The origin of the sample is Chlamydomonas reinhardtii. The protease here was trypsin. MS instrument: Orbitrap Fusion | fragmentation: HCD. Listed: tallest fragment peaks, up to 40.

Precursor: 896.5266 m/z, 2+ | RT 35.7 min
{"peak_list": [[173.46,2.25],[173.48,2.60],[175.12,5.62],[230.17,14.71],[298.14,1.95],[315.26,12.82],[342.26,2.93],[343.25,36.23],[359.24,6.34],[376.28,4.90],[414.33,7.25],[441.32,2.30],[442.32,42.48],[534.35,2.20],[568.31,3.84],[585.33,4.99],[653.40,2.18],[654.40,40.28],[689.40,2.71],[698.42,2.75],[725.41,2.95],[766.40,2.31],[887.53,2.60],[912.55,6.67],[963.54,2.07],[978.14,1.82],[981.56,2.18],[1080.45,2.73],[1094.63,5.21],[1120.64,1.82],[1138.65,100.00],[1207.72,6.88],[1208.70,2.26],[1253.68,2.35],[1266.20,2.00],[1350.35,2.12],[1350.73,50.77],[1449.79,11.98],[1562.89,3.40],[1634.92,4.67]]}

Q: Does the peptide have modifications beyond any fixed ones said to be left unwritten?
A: Yes. What should be reported: a TMT 6/10/11-plex tag on the N-terminus.

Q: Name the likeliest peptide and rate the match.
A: {"(tmt)-IVPDPETLLPEALR": "confident"}

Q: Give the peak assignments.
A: 175.12 = y_1, 230.17 = intact tag, 298.14 = int PEA, 315.26 = a_1, 343.25 = b_1, 359.24 = y_3, 414.33 = a_2, 442.32 = b_2, 568.31 = y_5-NH3, 585.33 = y_5, 654.40 = b_4, 698.42 = y_6, 725.41 = y_13^2, 912.55 = y_8, 963.54 = b_7-H2O, 1094.63 = b_8, 1120.64 = y_10-H2O, 1138.65 = y_10, 1207.72 = b_9, 1253.68 = y_11, 1350.73 = y_12, 1449.79 = y_13